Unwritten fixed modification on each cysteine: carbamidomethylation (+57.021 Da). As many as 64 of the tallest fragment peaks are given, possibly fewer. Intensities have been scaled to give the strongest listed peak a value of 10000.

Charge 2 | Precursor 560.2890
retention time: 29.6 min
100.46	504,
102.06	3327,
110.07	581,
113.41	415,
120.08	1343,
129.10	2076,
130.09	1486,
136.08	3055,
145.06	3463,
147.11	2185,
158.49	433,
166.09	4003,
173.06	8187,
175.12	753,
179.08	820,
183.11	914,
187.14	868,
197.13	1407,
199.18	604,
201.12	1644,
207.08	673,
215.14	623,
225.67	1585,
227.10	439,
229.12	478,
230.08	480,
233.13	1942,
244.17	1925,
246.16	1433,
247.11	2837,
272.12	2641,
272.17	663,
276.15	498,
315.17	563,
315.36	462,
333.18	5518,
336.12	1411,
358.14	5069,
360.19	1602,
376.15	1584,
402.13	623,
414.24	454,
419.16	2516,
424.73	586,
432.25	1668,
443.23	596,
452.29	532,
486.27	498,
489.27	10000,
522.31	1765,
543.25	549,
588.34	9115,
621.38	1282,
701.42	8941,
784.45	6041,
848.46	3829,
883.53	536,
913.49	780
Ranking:
* (carb)-EVM(ox)IVGVGEK	90%
Chemical formula: C47H82N12O17S; Mass error: -0.6 ppm; Matched intensity: 65%; Species: Mus musculus; Observed mass: 1118.563 Da
Annotated peaks:
100.46	504 "unassigned",
102.06	3327 "imm(E)",
110.07	581 "unassigned",
113.41	415 "unassigned",
120.08	1343 "unassigned",
129.10	2076 "y1-H2O",
130.09	1486 "y1-NH3",
136.08	3055 "unassigned",
145.06	3463 "a1",
147.11	2185 "y1",
158.49	433 "unassigned",
166.09	4003 "unassigned",
173.06	8187 "b1",
175.12	753 "unassigned",
179.08	820 "unassigned",
183.11	914 "unassigned",
187.14	868 "unassigned",
197.13	1407 "unassigned",
199.18	604 "unassigned",
201.12	1644 "unassigned",
207.08	673 "unassigned",
215.14	623 "unassigned",
225.67	1585 "unassigned",
227.10	439 "unassigned",
229.12	478 "unassigned",
230.08	480 "unassigned",
233.13	1942 "unassigned",
244.17	1925 "unassigned",
246.16	1433 "unassigned",
247.11	2837 "internal VM(ox)",
272.12	2641 "b2",
272.17	663 "unassigned",
276.15	498 "y2",
315.17	563 "y3-H2O",
315.36	462 "unassigned",
333.18	5518 "y3",
336.12	1411 "unassigned",
358.14	5069 "unassigned",
360.19	1602 "internal VM(ox)I",
376.15	1584 "unassigned",
402.13	623 "unassigned",
414.24	454 "y4-H2O",
419.16	2516 "b3",
424.73	586 "y8^2",
432.25	1668 "y4",
443.23	596 "unassigned",
452.29	532 "unassigned",
486.27	498 "unassigned",
489.27	10000 "y5",
522.31	1765 "unassigned",
543.25	549 "unassigned",
588.34	9115 "y6",
621.38	1282 "unassigned",
701.42	8941 "y7",
784.45	6041 "y8-CH4SO",
848.46	3829 "y8",
883.53	536 "y9-CH4SO",
913.49	780 "unassigned"

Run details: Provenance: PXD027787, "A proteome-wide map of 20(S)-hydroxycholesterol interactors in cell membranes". The sample was taken from Mus musculus. The sample: strain: NIH3T3; material: cell lysate; extract: biotinylated 20(S)-hydroxycholesterol probe pulldown. Peptides were generated by digestion with trypsin. Peptides were fragmented with HCD.